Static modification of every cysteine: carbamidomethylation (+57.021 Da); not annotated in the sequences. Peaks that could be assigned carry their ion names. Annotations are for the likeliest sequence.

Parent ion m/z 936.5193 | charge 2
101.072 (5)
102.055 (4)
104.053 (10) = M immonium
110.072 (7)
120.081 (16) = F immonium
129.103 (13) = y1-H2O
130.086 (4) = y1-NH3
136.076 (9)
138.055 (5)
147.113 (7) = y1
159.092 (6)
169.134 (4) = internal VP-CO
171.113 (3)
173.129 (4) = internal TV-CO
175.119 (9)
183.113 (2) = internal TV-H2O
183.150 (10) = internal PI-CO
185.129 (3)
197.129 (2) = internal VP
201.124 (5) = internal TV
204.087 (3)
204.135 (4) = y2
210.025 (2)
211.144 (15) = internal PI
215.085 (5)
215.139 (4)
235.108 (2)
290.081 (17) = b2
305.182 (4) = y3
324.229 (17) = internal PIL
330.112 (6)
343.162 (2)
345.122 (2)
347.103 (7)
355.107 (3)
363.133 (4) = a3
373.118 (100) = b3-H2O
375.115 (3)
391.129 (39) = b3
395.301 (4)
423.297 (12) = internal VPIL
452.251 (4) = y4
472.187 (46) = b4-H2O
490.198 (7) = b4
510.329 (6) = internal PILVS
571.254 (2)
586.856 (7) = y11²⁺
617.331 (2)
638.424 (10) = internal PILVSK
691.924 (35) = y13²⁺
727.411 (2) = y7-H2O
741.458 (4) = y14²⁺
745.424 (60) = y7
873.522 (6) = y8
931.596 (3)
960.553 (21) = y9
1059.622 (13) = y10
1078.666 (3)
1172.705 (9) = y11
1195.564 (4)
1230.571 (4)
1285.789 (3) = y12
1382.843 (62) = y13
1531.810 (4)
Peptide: [Carbamyl]-DMTVPILVSKPPVFTGK
Reliability: secure
Competing matches: none
Elemental formula: C86H142N20O24S
Explained intensity: 84%
Cleavages seen: 13 of 16
Protein match: Lipoamide acyltransferase component of branched-chain alpha-keto acid dehydrogenase complex, mitochondrial (DBT, P11182)
Location: 234-250

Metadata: Sampled organism(s): Homo sapiens. Conditions of this sample: material: kidney tissue; method: LC-MS/MS, Q Exactive HF. The proteins had been digested by trypsin. Spectra were acquired by HCD fragmentation.